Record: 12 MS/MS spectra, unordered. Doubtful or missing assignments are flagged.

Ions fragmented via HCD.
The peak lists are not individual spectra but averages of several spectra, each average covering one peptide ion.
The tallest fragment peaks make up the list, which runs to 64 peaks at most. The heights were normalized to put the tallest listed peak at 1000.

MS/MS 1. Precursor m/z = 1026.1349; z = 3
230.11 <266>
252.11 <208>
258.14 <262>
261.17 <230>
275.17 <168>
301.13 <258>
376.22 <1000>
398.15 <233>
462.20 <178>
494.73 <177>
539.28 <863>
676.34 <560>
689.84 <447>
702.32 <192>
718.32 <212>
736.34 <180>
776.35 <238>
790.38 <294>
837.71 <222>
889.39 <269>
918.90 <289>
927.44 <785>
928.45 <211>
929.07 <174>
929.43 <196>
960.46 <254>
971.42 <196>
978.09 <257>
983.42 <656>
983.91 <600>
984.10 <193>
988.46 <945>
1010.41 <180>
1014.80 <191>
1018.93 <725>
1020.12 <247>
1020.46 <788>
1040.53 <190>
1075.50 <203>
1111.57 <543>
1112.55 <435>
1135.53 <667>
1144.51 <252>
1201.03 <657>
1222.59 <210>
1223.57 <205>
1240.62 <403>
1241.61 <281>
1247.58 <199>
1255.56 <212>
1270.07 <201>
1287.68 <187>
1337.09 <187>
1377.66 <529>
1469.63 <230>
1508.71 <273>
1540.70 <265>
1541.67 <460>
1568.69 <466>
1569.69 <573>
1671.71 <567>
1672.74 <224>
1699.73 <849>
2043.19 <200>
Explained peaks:
275.17: y2 +QK
376.22: y3 +T
539.28: y4 +Y
676.34: y5 +H
790.38: y6 +N
927.44: y7 +H
1040.53: y8 +L
1111.57: y9 +A
1240.62: y10 +E
1377.66: y11 +H
702.32: b5
1699.73: b14
918.90: b15++ +H
983.42: b16++ +E
1018.93: b17++ +A
1201.03: b20++ +LHN
258.14: y2-NH3
1222.59: y10-H2O
1223.57: y10-NH3
718.32: b12-H2O++
1010.41: b17-NH3++
1020.12: prec-H2O+++
1020.46: prec-NH3+++
230.11: TQ internal
252.11: HN internal
301.13: HY internal
928.45: y7 13C
983.91: b16++ 13C
Proposed peptide: SRW(ox)QQGNVFSC(cam)SVM(ox)HEALHNHYTQK - 85%

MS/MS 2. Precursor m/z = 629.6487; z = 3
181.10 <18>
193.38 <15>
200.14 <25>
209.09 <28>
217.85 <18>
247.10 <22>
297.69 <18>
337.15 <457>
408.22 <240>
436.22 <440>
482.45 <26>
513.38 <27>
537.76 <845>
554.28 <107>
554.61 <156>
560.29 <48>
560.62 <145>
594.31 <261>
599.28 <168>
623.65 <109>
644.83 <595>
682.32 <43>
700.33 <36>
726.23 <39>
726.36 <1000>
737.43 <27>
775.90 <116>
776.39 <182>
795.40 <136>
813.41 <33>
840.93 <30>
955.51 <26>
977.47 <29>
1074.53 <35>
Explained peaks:
977.47: y8
1074.53: y9 +P
537.76: y9++
594.31: y10++ +L
644.83: y11++ +T
726.36: y12++ +Y
775.90: y13++ +V
560.29: y14+++ +Q
209.09: b2 +E(pyro)P
337.15: b3 +Q
436.22: b4 +V
599.28: b5 +Y
700.33: b6 +T
813.41: b7 +L
682.32: b6-H2O
795.40: b7-H2O
181.10: a2
408.22: a4
623.65: prec-H2O+++
776.39: y13++ 13C
Proposed peptide: E(pyro)PQVYTLPPSREEMTK - 90%

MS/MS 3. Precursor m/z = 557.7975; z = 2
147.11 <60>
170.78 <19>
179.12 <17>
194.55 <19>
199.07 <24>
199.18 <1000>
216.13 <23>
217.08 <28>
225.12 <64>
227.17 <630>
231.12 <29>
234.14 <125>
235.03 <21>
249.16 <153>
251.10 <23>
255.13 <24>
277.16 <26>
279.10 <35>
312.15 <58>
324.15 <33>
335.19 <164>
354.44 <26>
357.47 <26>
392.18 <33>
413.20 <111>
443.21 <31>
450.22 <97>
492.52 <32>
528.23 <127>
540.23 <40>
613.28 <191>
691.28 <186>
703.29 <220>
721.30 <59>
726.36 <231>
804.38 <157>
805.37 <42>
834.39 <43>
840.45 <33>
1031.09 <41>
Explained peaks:
227.17: b2 +LL
199.18: a2
392.18: IYD internal
Proposed peptide: LLIYDTSK(hex) - 60%

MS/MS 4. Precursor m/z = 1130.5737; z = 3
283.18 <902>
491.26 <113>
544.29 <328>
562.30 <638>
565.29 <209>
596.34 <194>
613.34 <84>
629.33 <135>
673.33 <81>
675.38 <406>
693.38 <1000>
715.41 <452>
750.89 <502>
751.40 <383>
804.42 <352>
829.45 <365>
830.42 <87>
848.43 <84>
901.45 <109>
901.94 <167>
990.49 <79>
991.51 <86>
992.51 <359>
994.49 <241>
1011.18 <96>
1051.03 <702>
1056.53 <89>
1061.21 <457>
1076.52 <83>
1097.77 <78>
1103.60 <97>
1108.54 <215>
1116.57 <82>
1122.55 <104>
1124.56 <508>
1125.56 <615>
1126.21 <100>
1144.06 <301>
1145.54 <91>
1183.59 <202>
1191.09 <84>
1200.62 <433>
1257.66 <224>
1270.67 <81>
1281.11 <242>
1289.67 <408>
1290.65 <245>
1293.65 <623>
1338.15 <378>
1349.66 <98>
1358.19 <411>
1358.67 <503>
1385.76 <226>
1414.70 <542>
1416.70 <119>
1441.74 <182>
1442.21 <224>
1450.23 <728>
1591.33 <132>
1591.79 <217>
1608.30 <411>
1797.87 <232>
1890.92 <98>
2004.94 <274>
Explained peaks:
715.41: y6
829.45: y7 +N
992.51: y8 +Y
565.29: y9++ +H
1257.66: y10 +K
629.33: y10++
1385.76: y11 +K
693.38: y11++
750.89: y12++ +D
901.45: y14++ +WD
994.49: y15++ +W
1051.03: y16++ +I
1108.54: y17++ +D
1144.06: y18++ +A
1293.65: y20++ +WL
1414.70: y22++ +LE
1450.23: y23++ +A
1591.33: y26++ +PGK
1061.21: y26+++
491.26: b5
562.30: b6 +A
675.38: b7 +L
804.42: b8 +E
990.49: b9 +W
1103.60: b10 +L
2004.94: b17
1281.11: b21++
1338.15: b22++ +N
1608.30: b27++
1349.66: y21-NH3++
544.29: b6-H2O
1122.55: b19-NH3++
1191.09: b20-NH3++
1124.56: prec-H2O+++
283.18: PGK internal
596.34: PGKALE internal
751.40: y12++ 13C
991.51: b9 13C
Proposed peptide: Q(pyro)PPGKALEWLADIWWDDKKHYNPSLKDR - 99%

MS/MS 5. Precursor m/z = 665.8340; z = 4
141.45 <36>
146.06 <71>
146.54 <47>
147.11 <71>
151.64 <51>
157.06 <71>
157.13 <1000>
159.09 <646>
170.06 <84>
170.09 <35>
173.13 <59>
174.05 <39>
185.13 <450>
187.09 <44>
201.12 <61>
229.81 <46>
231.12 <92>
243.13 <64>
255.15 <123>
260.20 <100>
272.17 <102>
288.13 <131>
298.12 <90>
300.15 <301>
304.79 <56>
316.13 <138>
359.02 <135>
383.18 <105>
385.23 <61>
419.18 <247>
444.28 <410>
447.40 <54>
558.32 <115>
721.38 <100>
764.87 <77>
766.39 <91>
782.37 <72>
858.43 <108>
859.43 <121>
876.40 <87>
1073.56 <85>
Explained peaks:
147.11: y1 +K
260.20: y2 +L
444.28: y4 +PS
558.32: y5 +N
721.38: y6 +Y
185.13: b2 +AL
157.13: a2
173.13: SL-CO internal
201.12: SL internal
243.13: LE internal
288.13: EW-CO internal
298.12: EW-H2O internal
300.15: LAD internal
316.13: EW internal
159.09: imm W
Proposed peptide: ALEWLADIWWDDK(ox)K(ox)HYNPSLK - 90%

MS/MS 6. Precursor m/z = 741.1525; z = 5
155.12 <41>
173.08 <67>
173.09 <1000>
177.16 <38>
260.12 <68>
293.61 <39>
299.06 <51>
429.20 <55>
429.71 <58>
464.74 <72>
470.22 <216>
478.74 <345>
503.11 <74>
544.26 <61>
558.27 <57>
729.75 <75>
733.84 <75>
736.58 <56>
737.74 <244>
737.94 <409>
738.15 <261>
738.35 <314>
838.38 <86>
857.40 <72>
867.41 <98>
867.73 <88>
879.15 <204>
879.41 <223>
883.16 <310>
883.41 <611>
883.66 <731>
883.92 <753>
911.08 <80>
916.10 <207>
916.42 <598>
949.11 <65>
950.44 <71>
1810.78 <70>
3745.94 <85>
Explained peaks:
173.09: y2 +PG
260.12: y3 +S
916.10: y24+++
949.11: y25+++ +V
558.27: b4
857.40: b7 +QGN
429.20: b7++
478.74: b8++ +V
470.22: b8-NH3++
737.74: prec-NH3^5
429.71: b7++ 13C
737.94: prec-NH3^5 13C
738.15: prec-NH3^5 13C2
738.35: prec-NH3^5 13C3
916.42: y24+++ 13C
Proposed peptide: SRWQQGNVFSC(cam)SVM(ox)HEALHNHYTQKSLSLSPG - 35%; SRWQQGNVFSC(cam)SVMH(ox)EALHNHYTQKSLSLSPG - 10%; SRWQQGNVFSC(cam)SVMHEALH(ox)NHYTQKSLSLSPG - 10%; SRWQQGNVFSC(cam)SVMHEALHNH(ox)YTQKSLSLSPG - 10%

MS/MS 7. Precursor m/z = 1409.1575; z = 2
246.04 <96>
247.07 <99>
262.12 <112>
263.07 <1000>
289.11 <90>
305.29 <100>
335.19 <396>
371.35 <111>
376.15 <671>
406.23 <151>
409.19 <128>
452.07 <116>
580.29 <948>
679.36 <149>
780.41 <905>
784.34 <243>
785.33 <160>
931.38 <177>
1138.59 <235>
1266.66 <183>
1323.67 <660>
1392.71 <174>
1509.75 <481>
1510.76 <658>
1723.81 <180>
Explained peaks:
335.19: y3 +STK
406.23: y4 +A
580.29: y6 +SS
679.36: y7 +V
780.41: y8 +T
1138.59: y12
1266.66: y13 +Q
1323.67: y14 +G
1509.75: y15 +W
263.07: b2 +DM(ox)
376.15: b3 +I
784.34: b6 +FNF
262.12: FN internal
409.19: FNF internal
785.33: b6 13C
1510.76: y15 13C
Proposed peptide: DM(ox)IFNFYFDVWGQGTTVTVSSASTK - 99%

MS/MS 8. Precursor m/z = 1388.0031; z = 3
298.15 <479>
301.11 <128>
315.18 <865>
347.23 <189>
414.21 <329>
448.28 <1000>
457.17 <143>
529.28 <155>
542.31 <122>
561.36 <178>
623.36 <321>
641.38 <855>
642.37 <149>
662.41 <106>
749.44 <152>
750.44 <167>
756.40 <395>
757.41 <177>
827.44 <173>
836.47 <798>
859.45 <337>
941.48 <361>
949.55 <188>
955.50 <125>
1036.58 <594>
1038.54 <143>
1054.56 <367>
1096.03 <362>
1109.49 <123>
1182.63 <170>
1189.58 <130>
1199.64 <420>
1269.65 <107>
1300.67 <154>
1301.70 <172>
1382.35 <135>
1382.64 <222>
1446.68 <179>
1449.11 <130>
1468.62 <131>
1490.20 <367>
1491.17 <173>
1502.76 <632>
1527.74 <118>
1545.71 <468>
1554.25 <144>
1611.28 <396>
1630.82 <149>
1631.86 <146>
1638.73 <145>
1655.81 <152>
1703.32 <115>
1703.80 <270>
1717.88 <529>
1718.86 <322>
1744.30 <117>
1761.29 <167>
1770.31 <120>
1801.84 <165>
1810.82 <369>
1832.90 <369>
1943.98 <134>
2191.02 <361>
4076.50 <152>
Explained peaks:
347.23: y3 +LSK
448.28: y4 +T
561.36: y5 +L
662.41: y6 +T
749.44: y7 +S
836.47: y8 +S
949.55: y9 +L
1036.58: y10 +S
1199.64: y11 +Y
1300.67: y12 +T
1502.76: y14 +DS
1630.82: y15 +K
1717.88: y16 +S
859.45: y16++
1832.90: y17 +D
1189.58: y22++
1611.28: y30++
1703.80: y32++ +NA
1761.29: y33++ +D
1810.82: y34++ +V
414.21: b3 +VQW
542.31: b4 +K
641.38: b5 +V
756.40: b6 +D
941.48: b8 +NA
1054.56: b9 +L
1182.63: b10 +Q
1269.65: b11 +S
1527.74: b14 +GNS
1655.81: b15 +Q
1943.98: y18-H2O
1545.71: y29-H2O++
1801.84: y34-H2O++
623.36: b5-H2O
1638.73: b15-NH3
1382.35: prec-NH3+++
301.11: DNA internal
315.18: WK internal
529.28: WKVD internal
642.37: b5 13C
757.41: b6 13C
1718.86: y16 13C
Proposed peptide: VQWKVDNALQSGNSQESVTEQ(deam)DSKDSTYSLSSTLTLSK - 50%; VQWKVDNALQSGNSQ(deam)ESVTEQDSKDSTYSLSSTLTLSK - 35%; VQWKVDNALQ(deam)SGNSQESVTEQDSKDSTYSLSSTLTLSK - 5%; VQWKVDNALQSGN(deam)SQESVTEQDSKDSTYSLSSTLTLSK - 5%

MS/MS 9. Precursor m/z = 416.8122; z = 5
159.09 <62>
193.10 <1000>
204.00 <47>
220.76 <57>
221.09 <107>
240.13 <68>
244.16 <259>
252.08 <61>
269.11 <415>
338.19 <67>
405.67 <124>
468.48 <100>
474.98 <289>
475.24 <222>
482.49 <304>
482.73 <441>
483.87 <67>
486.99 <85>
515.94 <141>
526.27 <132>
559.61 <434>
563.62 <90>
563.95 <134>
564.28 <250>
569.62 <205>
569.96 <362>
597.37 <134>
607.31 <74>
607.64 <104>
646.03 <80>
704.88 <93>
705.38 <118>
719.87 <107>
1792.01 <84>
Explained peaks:
244.16: y2 +PK
597.37: y6
159.09: imm W
Proposed peptide: VGYMHWYQQK(hex)PGKAPK - 60%

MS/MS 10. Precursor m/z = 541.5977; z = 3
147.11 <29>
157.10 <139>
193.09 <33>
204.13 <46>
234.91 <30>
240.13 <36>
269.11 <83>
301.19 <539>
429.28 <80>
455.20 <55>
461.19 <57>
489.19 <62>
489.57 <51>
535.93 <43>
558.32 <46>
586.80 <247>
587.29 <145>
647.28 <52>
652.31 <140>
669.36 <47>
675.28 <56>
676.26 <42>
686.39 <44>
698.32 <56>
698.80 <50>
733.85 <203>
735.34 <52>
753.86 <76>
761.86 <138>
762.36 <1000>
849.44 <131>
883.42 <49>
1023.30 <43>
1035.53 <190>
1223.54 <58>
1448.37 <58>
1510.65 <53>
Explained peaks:
147.11: y1 +K
204.13: y2 +G
301.19: y3 +P
429.28: y4 +K
558.32: y5 +Q(deam)
686.39: y6 +Q
849.44: y7 +Y
1035.53: y8 +W
586.80: y9++ +H
652.31: y10++ +M
733.85: y11++ +Y
489.57: y11+++
762.36: y12++ +G
157.10: b2 +VG
669.36: y6-NH3
753.86: y12-NH3++
535.93: prec-NH3+++
269.11: MH internal
489.19: GYMH internal
587.29: y9++ 13C
Proposed peptide: VGYMHWYQQ(deam)KPGK - 98%

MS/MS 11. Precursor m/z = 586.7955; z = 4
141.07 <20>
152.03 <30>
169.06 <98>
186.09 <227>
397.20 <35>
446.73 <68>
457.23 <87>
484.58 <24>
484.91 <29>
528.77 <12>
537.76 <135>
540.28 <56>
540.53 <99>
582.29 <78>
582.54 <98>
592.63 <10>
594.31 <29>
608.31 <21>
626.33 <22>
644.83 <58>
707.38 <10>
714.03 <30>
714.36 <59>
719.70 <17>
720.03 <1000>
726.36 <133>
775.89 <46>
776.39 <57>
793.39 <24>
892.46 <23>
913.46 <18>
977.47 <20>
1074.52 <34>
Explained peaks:
793.39: y6
397.20: y6++
977.47: y8 +PS
1074.52: y9 +P
537.76: y9++
594.31: y10++ +L
644.83: y11++ +T
726.36: y12++ +Y
484.58: y12+++
775.89: y13++ +V
540.53: y18++++
186.09: b2 +GQ
528.77: b9++
776.39: b14++
169.06: b2-NH3
582.29: prec-H2O++++
582.54: prec-NH3++++
484.91: y12+++ 13C
Proposed peptide: GQPREPQ(deam)VYTLPPSREEMTK - 80%; GQPR(cit)EPQVYTLPPSREEMTK - 5%

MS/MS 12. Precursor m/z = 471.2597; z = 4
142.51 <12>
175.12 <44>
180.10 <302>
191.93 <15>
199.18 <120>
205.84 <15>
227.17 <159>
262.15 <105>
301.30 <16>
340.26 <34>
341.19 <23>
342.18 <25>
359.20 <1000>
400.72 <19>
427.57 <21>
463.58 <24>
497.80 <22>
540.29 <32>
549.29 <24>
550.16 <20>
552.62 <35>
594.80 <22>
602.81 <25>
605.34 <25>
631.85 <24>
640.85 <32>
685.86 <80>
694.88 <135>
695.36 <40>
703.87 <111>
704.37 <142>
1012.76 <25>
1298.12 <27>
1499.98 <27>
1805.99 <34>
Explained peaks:
175.12: y1 +R
262.15: y2 +S
359.20: y3 +P
180.10: y3++
552.62: y14+++
227.17: b2 +LL
340.26: b3 +I
605.34: b9++
640.85: b10++ +A
341.19: y3-H2O
342.18: y3-NH3
631.85: b10-H2O++
703.87: b12-H2O++
199.18: a2
704.37: b12-H2O++ 13C
Proposed peptide: LLIYDTSK(hex)LASGVPSR - 90%